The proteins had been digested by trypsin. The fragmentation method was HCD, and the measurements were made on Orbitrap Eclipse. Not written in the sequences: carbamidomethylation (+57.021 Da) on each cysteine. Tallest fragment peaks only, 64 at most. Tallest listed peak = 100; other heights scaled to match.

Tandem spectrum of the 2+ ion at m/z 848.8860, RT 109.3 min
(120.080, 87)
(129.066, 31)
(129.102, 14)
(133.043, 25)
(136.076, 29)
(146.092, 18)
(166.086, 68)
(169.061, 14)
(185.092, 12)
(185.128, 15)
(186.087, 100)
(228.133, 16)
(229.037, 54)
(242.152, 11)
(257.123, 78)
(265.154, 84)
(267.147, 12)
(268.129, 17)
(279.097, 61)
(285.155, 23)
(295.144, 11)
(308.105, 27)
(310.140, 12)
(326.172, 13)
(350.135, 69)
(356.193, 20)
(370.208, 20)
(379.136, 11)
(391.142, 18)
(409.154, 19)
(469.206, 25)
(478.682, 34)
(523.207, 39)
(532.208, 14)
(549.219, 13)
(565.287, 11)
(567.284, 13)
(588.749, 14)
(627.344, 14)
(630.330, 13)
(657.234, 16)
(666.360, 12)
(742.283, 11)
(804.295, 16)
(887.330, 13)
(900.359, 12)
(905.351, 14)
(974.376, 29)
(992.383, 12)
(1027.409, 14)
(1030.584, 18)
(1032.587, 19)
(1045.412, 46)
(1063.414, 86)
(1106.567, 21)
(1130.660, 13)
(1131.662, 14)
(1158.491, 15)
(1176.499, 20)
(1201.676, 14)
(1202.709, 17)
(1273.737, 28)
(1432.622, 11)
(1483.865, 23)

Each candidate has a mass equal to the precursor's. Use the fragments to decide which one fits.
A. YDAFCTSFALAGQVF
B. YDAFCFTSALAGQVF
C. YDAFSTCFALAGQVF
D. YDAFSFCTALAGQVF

B fits best.

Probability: 0.99
Fragment ions:
  120.080 F immonium
  129.066 internal AG
  133.043 C(cam) immonium
  136.076 Y immonium
  166.086 y1
  185.128 internal AL
  186.087 internal GQ
  228.133 internal QV
  242.152 internal LAG
  257.123 internal AGQ
  265.154 y2
  279.097 b2
  285.155 internal GQV
  308.105 internal FC
  350.135 b3
  356.193 internal AGQV
  370.208 internal LAGQ
  391.142 internal CFT-H2O
  409.154 internal CFT
  657.234 b5
  804.295 b6
  887.330 b7-H2O
  905.351 b7
  974.376 b8-H2O
  992.383 b8
  1045.412 b9-H2O
  1063.414 b9
  1158.491 b10-H2O
  1176.499 b10
  1432.622 b13